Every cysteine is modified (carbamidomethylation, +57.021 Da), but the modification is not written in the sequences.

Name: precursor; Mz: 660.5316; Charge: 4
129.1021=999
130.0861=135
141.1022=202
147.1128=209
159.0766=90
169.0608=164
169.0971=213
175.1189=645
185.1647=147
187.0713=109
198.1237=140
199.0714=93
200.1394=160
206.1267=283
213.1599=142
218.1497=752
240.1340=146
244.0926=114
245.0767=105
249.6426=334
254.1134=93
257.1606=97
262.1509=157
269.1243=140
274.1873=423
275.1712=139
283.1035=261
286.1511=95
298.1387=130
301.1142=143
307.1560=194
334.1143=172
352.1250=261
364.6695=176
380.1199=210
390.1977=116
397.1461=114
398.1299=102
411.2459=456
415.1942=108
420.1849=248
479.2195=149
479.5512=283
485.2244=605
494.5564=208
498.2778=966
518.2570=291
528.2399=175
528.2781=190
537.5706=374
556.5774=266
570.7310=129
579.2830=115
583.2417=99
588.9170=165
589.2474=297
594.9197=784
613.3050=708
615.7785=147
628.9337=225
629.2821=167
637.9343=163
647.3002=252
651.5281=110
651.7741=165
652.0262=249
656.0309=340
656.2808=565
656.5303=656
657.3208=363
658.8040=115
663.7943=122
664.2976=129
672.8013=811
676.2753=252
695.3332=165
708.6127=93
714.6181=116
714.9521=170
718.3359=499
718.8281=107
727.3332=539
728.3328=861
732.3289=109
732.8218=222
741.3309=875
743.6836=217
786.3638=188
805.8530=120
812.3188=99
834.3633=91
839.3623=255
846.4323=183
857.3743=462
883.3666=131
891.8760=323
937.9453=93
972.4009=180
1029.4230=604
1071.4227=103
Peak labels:
- internal EG-CO, 159.0766
- internal EG-H2O, 169.0608
- y1+, 175.1189
- internal EG, 187.0713
- y3++, 206.1267
- internal DE, 245.0767
- y4++, 249.6426
- y2-NH3+, 257.1606
- b2-NH3+, 269.1243
- y2+, 274.1873
- b2+, 286.1511
- y5++, 307.1560
- y6++, 364.6695
- y3+, 411.2459
- b3+, 415.1942
- y7-H2O++, 420.1849
- b11+++, 494.5564
- y4+, 498.2778
- b4+, 528.2781
- b12+++, 537.5706
- b13+++, 556.5774
- y10-H2O++, 570.7310
- y19++++, 589.2474
- b14+++, 594.9197
- y5+, 613.3050
- b9++, 615.7785
- b15+++, 637.9343
- p-H2O++++, 656.0309
- p-NH3++++, 656.2808
- p-NH3++++ M+1, 656.5303
- b5+, 657.3208
- b10-H2O++, 663.7943
- b10-H2O++ M+1, 664.2976
- b10++, 672.8013
- b16+++, 676.2753
- b17+++, 714.6181
- b17+++ M+1, 714.9521
- y6+, 728.3328
- b11-H2O++, 732.3289
- b11-NH3++, 732.8218
- b11++, 741.3309
- b6+, 786.3638
- b12++, 805.8530
- b13++, 834.3633
- y7-H2O+, 839.3623
- y7+, 857.3743
- b14-NH3++, 883.3666
- b14++, 891.8760
- y8+, 972.4009
- y9+, 1029.4230
- b17++, 1071.4227
Proposed peptides:
  ERELEECQRNHEGDEDDSHVR | 99%
Modifications: only the fixed ones
Molecular formula: C102H159N37O44S
Calculated mass: 2638.1062 Da
Mass error: -3.4 ppm
Explained intensity: 60%
Bonds covered: 17 of 20
Protein's organism: Homo sapiens
Neutral mass: 2638.097 Da

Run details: Source organism: Homo sapiens. Experimental condition: clinical group: histologically normal; time: fetal; material: liver; extract: basic reversed-phase peptide fractionation; method: basic reversed-phase fractionation, LTQ Orbitrap Elite; fraction: 23. Digestion was done with trypsin. Acquired with HCD fragmentation.